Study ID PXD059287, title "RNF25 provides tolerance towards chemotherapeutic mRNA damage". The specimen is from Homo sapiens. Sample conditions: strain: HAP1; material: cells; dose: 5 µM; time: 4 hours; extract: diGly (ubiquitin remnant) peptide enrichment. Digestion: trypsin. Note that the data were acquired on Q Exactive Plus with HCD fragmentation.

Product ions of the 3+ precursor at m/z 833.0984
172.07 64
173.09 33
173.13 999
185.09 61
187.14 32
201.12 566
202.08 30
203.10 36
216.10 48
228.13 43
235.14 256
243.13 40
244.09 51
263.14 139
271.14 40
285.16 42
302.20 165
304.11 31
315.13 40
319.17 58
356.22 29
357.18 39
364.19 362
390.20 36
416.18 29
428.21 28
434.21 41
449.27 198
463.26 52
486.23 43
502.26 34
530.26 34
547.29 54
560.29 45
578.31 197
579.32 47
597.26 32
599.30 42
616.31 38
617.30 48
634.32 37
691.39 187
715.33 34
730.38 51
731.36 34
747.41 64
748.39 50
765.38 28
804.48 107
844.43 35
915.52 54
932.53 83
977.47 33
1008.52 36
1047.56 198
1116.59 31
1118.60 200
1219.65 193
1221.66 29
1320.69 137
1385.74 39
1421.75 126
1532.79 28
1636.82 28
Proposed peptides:
1) TVYVGNLNSQTTTADQLLEFFK[+8.0142] [99%]
PTMs: a heavy SILAC label on K22; Chemical formula: C106[13C]6H173N25[15N]2O37; Monoisotopic mass: 2496.2628 Da; Intensity explained: 86%; Cleavages seen: 16 of 21; Taxon: Homo sapiens; Order not fixed by the main ion series: T1-V2, G5-N6, N8-Q10, F21-K22
What each peak is:
172.07 64 internal GN
173.09 33 internal TA
173.13 999 a2
185.09 61 internal TT-H2O
187.14 32 unassigned
201.12 566 b2
202.08 30 internal NS
203.10 36 internal TT
216.10 48 internal SQ
228.13 43 internal NL
235.14 256 internal VY-CO
243.13 40 internal LE
244.09 51 internal DQ
263.14 139 internal VY
271.14 40 internal VGN
285.16 42 internal GNL
302.20 165 y2
304.11 31 unassigned
315.13 40 internal ADQ
319.17 58 unassigned
356.22 29 unassigned
357.18 39 internal DQL
364.19 362 b3
390.20 36 internal LEF
416.18 29 internal TADQ
428.21 28 internal ADQL
434.21 41 internal YVGN
449.27 198 y3
463.26 52 b4
486.23 43 unassigned
502.26 34 b5-H2O
530.26 34 unassigned
547.29 54 unassigned
560.29 45 y4-H2O
578.31 197 y4
579.32 47 unassigned
597.26 32 unassigned
599.30 42 unassigned
616.31 38 b6-H2O
617.30 48 unassigned
634.32 37 b6
691.39 187 y5
715.33 34 unassigned
730.38 51 b7-NH3
731.36 34 unassigned
747.41 64 b7
748.39 50 unassigned
765.38 28 unassigned
804.48 107 y6
844.43 35 b8-NH3
915.52 54 y7-NH3
932.53 83 y7
977.47 33 unassigned
1008.52 36 unassigned
1047.56 198 y8
1116.59 31 unassigned
1118.60 200 y9
1219.65 193 y10
1221.66 29 unassigned
1320.69 137 y11
1385.74 39 unassigned
1421.75 126 y12
1532.79 28 unassigned
1636.82 28 unassigned